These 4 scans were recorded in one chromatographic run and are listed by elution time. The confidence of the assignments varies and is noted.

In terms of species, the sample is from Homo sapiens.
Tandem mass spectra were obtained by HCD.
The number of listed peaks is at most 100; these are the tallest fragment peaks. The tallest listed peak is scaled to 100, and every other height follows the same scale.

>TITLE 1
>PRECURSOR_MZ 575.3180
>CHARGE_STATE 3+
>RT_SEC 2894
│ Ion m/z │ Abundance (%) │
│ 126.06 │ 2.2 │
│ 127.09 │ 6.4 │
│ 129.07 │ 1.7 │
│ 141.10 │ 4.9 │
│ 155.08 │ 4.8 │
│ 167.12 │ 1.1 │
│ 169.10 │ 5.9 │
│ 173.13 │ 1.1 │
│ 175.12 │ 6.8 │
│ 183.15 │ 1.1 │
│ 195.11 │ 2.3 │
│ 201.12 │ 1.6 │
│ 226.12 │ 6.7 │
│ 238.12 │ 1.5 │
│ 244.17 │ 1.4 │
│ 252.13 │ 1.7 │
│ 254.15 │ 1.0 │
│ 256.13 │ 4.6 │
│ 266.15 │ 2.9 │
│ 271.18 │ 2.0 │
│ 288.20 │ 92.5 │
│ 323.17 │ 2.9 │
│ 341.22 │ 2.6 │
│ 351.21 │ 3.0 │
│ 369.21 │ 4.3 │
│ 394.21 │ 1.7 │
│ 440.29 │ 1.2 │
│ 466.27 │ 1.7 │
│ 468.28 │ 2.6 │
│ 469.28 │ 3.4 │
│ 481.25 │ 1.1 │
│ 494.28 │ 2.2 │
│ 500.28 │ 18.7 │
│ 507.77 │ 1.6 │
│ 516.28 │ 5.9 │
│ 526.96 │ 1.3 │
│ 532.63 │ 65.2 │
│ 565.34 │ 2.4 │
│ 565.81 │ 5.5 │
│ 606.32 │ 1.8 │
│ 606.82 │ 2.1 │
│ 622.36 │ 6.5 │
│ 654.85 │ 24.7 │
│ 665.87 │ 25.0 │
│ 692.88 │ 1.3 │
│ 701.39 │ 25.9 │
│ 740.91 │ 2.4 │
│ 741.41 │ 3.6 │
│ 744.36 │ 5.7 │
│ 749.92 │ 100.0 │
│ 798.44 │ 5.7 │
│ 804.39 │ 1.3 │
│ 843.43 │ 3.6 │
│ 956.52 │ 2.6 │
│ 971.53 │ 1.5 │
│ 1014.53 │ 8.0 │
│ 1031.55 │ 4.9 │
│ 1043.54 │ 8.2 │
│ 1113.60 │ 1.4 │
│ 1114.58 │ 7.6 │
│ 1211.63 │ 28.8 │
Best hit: AGPPASIVPLM(ox)RQNRT (probable, 90%)
Elemental formula: C73H126N24O22S
Taxon: Homo sapiens
Annotation:
b2+: 129.07
b3+: 226.12
internal PAS-H2O: 238.12
internal GPP: 252.13
internal PAS: 256.13
internal PPA: 266.15
b4+: 323.17
internal PASI: 369.21
b5+: 394.21
internal PPASI: 466.27
internal PASIV: 468.28
y13+++: 500.28
y8-NH3++: 507.77
y8++: 516.28
y14+++: 532.63
internal PPASIV: 565.34
y9++: 565.81
y10++: 622.36
y11++: 665.87
y12-NH3++: 692.88
y12++: 701.39
y13-H2O++: 740.91
y13-H2O++ isotope: 741.41
y13++: 749.92
y14++: 798.44
y8-NH3+: 1014.53
y8+: 1031.55

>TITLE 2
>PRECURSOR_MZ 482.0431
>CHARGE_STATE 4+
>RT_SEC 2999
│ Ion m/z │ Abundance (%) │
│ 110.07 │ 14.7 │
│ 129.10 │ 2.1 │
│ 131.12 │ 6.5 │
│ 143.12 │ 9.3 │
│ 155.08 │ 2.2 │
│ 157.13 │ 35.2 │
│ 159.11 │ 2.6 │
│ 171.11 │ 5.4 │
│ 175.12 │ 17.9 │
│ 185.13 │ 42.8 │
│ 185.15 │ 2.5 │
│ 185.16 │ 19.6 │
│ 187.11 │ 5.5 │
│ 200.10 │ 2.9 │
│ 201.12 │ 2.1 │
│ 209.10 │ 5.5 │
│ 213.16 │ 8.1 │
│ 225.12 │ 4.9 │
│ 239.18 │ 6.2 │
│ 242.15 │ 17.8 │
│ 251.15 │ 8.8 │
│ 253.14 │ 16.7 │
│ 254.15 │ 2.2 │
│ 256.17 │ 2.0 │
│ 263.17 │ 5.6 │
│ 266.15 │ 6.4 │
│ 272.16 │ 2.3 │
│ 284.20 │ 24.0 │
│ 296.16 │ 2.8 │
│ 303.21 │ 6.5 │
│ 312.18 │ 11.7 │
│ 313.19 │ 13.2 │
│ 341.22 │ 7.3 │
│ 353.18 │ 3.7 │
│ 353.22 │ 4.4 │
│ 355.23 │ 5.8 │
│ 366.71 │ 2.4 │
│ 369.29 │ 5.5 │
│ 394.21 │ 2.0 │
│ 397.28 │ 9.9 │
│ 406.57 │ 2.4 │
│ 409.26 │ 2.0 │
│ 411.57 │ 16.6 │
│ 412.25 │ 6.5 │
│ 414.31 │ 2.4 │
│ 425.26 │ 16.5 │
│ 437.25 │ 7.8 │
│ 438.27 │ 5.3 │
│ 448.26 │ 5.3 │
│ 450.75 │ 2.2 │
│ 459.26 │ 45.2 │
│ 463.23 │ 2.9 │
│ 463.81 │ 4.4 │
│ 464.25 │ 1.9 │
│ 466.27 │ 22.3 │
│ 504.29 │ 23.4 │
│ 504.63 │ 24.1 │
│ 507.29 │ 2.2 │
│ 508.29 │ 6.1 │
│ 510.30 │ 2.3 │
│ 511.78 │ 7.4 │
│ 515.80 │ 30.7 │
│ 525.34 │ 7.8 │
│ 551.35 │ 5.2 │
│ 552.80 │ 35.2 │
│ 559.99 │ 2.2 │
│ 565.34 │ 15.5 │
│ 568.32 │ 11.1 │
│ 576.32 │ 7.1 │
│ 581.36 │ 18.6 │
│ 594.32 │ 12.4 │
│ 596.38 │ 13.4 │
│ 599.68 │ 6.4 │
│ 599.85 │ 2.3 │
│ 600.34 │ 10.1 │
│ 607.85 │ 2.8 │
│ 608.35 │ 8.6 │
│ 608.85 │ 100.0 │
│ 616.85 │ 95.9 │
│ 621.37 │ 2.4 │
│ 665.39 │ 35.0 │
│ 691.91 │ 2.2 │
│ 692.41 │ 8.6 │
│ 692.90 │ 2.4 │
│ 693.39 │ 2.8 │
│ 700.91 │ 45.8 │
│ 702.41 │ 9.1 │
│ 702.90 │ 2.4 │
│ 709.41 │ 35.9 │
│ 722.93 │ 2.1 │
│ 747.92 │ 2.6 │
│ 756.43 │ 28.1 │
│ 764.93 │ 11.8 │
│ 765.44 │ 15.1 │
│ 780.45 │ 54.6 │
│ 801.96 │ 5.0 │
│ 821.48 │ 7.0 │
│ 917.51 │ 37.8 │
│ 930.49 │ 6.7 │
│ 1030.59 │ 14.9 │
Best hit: LAVLQALSVLHAQGVIHR (confident, 99%)
Elemental formula: C87H149N27O22
Taxon: Homo sapiens
Annotation:
imm(H): 110.07
internal AV-CO: 143.12
a2+: 157.13
internal SV-CO: 159.11
internal AV: 171.11
y1+: 175.12
b2+: 185.13
internal VL-CO: 185.16
internal SV: 187.11
internal QA: 200.10
internal LS: 201.12
internal HA: 209.10
internal VL: 213.16
internal LQ: 242.15
internal LH: 251.15
internal ALS-H2O: 254.15
internal ALS: 272.16
b3+: 284.20
y2+: 312.18
internal LQA: 313.19
internal VLQ: 341.22
a4+: 369.29
b4+: 397.28
y3+: 425.26
internal SVLH: 437.25
y8-NH3++: 450.75
y8++: 459.26
y14+++: 510.30
y9++: 515.80
b5+: 525.34
y10++: 565.34
y5+: 581.36
b6+: 596.38
y11-H2O++: 599.85
y11++: 608.85
y12++: 665.39
y13-H2O++: 691.91
b14-H2O++: 692.41
b14-NH3++: 692.90
y13++: 700.91
y6+: 709.41
y14-NH3++: 756.43
y14++: 764.93
y14++ isotope: 765.44
y7+: 780.45
y15++: 821.48
y8+: 917.51
y9+: 1030.59

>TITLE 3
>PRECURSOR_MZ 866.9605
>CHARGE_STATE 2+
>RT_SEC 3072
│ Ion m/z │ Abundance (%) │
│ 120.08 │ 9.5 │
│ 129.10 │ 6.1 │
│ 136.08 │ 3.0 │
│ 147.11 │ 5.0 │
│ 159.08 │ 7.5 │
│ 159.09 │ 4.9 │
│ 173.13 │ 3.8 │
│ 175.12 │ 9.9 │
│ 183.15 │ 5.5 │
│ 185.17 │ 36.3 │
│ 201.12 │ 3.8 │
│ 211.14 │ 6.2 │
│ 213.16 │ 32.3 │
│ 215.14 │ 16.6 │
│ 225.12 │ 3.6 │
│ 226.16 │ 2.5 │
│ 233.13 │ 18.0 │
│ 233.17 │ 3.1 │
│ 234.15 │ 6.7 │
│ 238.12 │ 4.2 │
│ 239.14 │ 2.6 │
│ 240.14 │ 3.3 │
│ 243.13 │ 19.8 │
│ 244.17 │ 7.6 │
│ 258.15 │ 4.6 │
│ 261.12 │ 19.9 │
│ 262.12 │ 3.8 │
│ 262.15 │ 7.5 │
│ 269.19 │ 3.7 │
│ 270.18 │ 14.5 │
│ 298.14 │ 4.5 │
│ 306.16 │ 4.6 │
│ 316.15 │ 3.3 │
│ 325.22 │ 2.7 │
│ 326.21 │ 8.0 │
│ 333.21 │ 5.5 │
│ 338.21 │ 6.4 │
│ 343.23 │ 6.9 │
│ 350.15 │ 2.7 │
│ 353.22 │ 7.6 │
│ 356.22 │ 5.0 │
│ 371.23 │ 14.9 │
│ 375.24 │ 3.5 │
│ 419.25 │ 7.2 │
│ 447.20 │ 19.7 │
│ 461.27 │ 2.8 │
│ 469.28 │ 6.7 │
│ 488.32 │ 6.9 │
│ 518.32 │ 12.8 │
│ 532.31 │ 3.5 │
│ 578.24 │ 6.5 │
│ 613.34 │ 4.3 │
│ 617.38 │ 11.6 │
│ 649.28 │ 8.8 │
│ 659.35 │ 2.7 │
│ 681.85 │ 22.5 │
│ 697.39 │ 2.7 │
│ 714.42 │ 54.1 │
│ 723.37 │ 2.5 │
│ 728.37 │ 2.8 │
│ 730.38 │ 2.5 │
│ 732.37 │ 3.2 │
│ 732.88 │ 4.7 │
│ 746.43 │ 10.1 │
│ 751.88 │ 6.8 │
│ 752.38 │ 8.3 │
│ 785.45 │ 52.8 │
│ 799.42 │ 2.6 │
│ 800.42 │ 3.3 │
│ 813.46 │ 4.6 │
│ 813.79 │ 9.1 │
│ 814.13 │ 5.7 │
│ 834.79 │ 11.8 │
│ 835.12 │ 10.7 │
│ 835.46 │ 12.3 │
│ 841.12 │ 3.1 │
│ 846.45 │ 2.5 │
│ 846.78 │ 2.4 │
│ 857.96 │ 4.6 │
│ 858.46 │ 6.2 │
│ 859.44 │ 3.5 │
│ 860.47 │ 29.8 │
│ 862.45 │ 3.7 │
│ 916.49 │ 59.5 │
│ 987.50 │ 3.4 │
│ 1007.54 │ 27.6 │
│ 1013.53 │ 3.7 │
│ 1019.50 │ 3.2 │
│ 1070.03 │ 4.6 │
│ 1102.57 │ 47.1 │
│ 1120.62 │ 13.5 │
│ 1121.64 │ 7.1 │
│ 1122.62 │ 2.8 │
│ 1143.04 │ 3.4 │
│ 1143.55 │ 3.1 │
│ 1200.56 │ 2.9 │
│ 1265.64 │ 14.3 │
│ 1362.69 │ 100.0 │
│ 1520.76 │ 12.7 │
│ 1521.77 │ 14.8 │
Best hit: LVGTPYWMAPELISR (confident, 99%)
Elemental formula: C81H125N19O21S
Taxon: Homo sapiens
Annotation:
imm(Y): 136.08
internal GT: 159.08
imm(W): 159.09
internal IS-CO: 173.13
y1+: 175.12
a2+: 185.17
internal IS: 201.12
b2+: 213.16
internal EL-CO: 215.14
internal EL-H2O: 225.12
internal PY-CO: 233.13
internal VGT-H2O: 240.14
internal EL: 243.13
internal VGT: 258.15
internal PY: 261.12
y2+: 262.15
b3+: 270.18
internal APE: 298.14
internal ELI-H2O: 338.21
a4+: 343.23
internal YW: 350.15
b4-H2O+: 353.22
internal ELI: 356.22
b4+: 371.23
y3+: 375.24
internal PYW: 447.20
y4+: 488.32
internal PYWM: 578.24
b6-H2O+: 613.34
internal PYWMA: 649.28
y11++: 681.85
y6-NH3+: 697.39
y6+: 714.42
y12-H2O++: 723.37
y12++: 732.37
y12++ isotope: 732.88
y13-H2O++: 751.88
y13-H2O++ isotope: 752.38
y7+: 785.45
b7-H2O+: 799.42
precursor-H2O++: 857.96
precursor-H2O++ isotope: 858.46
y8+: 916.49
b9+: 1019.50
y9+: 1102.57
y10+: 1265.64
y11+: 1362.69
y13+: 1520.76
y13+ isotope: 1521.77

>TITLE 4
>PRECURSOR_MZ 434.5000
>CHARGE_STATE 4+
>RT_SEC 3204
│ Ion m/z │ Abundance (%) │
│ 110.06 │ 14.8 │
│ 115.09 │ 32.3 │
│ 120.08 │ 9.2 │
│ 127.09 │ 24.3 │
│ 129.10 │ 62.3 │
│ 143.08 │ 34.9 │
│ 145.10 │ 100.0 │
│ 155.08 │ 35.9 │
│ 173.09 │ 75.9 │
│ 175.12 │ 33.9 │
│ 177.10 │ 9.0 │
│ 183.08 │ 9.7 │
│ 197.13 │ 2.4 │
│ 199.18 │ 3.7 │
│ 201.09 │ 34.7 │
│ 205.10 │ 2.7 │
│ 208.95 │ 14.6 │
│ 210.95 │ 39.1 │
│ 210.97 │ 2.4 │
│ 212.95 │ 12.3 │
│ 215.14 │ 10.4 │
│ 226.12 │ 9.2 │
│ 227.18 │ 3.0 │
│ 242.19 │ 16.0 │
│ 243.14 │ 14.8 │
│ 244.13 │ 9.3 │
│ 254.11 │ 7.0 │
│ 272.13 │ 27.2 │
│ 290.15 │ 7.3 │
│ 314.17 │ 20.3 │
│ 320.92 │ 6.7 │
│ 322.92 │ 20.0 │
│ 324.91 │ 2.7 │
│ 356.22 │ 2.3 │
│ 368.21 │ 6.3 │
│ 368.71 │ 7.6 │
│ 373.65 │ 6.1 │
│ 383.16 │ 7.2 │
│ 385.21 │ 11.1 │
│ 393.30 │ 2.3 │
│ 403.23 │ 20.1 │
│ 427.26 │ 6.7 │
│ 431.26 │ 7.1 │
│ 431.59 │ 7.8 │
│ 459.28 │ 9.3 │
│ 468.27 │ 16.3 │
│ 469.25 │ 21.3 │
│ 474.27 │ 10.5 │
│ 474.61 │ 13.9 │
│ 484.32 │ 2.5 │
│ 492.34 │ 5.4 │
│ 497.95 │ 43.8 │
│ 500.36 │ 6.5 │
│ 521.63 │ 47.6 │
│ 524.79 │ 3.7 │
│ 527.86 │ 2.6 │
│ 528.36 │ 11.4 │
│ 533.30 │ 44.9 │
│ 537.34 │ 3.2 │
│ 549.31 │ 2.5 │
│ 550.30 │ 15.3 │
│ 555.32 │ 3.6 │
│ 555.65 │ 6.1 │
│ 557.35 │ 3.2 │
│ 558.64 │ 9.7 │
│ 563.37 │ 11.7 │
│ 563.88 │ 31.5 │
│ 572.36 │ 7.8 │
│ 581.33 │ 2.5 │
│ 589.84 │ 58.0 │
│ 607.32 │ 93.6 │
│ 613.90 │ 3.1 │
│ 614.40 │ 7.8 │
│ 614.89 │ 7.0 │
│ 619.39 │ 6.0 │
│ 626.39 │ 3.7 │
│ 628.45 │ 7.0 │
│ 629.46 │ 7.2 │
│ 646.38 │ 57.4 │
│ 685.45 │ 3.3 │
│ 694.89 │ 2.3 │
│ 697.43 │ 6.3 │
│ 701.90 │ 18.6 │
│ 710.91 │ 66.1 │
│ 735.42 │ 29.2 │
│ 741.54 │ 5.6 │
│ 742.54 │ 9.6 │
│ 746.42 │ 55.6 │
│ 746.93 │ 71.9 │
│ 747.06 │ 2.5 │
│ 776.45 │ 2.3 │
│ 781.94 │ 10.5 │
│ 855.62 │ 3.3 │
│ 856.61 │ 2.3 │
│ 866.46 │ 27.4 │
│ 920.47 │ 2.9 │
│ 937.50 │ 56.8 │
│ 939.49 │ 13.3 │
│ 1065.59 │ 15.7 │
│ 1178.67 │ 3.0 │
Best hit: ATAAELLKHPFLAKAGP (likely, 70%)
Annotation:
imm(F): 120.08
a2+: 145.10
b2-H2O+: 155.08
b2+: 173.09
b3-H2O+: 226.12
b3+: 244.13
y12+++: 431.26
y12+++ isotope: 431.59
b9++: 468.27
y9++: 469.25
y13+++: 474.27
y13+++ isotope: 474.61
b14+++: 497.95
b15+++: 521.63
y10-NH3++: 524.79
y10++: 533.30
y16+++: 555.32
y16+++ isotope: 555.65
b11-H2O++: 581.33
y11++: 589.84
y12++: 646.38
y13-H2O++: 701.90
y13++: 710.91
b14++: 746.42
b14++ isotope: 746.93
b15++: 781.94
y9-NH3+: 920.47
y9+: 937.50
y10+: 1065.59
y11+: 1178.67